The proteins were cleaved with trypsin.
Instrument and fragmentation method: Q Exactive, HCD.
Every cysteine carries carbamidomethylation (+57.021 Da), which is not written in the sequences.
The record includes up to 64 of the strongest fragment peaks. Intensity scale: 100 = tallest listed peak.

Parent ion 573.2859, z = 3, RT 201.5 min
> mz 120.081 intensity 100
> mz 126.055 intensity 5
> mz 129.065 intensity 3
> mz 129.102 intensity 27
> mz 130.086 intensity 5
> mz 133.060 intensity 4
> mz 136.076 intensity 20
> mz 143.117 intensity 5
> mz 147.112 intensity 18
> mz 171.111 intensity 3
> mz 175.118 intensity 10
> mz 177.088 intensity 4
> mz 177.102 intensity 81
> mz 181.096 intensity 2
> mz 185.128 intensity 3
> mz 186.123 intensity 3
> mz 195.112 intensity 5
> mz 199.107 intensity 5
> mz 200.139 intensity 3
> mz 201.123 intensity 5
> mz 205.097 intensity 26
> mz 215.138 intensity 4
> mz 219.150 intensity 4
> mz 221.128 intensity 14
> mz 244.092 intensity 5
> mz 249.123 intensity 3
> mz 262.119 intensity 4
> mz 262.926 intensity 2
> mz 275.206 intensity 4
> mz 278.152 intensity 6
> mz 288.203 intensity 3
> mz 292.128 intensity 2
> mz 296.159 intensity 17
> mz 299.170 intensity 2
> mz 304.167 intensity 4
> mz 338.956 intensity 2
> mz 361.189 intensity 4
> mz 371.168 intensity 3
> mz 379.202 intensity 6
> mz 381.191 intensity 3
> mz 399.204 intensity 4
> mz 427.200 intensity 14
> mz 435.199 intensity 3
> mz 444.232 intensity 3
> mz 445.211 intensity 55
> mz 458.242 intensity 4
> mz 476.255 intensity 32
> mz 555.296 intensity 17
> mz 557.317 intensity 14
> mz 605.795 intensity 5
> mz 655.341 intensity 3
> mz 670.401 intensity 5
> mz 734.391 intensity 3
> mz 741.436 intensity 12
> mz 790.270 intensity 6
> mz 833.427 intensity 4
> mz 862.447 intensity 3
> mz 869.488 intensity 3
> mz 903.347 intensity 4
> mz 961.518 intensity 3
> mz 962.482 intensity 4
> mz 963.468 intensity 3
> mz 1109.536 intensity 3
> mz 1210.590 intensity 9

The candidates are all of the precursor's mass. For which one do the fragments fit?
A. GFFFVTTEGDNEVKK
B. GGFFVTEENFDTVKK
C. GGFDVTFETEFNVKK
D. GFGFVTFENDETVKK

Pick D, GFGFVTFENDETVKK. Compare the matched b and y ions: 3 for A, 7 for B, 3 for C and 10 for D.

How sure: 99%
Assignments: 120.081 -> imm F; 129.102 -> y1-H2O; 130.086 -> y1-NH3; 147.112 -> y1; 177.102 -> a2; 201.123 -> internal VT; 205.097 -> b2; 221.128 -> internal TF-CO; 244.092 -> internal EN; 249.123 -> internal TF; 262.119 -> b3; 275.206 -> y2; 304.167 -> internal GFV; 605.795 -> y10²⁺; 655.341 -> y11²⁺; 833.427 -> y7; 962.482 -> y8; 1109.536 -> y9; 1210.590 -> y10